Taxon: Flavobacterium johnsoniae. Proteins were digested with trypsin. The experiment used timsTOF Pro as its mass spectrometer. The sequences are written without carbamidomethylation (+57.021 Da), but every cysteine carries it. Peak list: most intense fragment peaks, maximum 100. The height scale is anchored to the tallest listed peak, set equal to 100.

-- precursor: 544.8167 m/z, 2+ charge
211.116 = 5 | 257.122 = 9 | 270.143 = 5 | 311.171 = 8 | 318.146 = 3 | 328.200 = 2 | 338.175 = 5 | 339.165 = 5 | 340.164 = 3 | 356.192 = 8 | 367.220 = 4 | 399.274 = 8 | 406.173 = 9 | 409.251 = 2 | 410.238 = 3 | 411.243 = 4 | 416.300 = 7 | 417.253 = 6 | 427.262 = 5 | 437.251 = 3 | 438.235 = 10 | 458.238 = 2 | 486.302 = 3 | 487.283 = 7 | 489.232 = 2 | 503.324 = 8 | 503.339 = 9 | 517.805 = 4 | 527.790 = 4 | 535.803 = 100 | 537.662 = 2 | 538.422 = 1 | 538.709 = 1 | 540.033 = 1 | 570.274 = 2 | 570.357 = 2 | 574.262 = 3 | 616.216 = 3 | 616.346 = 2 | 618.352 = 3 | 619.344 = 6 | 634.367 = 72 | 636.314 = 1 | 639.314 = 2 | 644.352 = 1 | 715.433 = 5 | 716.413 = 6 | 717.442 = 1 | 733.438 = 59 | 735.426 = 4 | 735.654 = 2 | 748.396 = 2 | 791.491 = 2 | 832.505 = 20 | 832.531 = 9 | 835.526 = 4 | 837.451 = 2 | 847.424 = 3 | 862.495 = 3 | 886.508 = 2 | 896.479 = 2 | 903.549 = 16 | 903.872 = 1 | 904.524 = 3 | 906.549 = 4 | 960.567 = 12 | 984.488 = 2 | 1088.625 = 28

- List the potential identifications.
  QGAVVMSLKR
Est. probability: 0.99

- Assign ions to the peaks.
  b(3) 257.12
internal-VMS 318.15
b(4)-NH3 339.17
b(4) 356.19
y(6)++ 367.22
y(3)-NH3 399.27
y(3) 416.30
b(5)-H2O 437.25
b(5)-NH3 438.24
y(4)-NH3 486.30
y(4) 503.32
precursor-H2O++ 535.80
y(5) 634.37
y(6)-H2O 715.43
y(6)-NH3 716.41
y(6) 733.44
y(7) 832.51
y(8)-NH3 886.51
y(8) 903.55
y(9) 960.57
precursor 1088.63

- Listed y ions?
  y3, y4, y5, y6, y7, y8 and y9.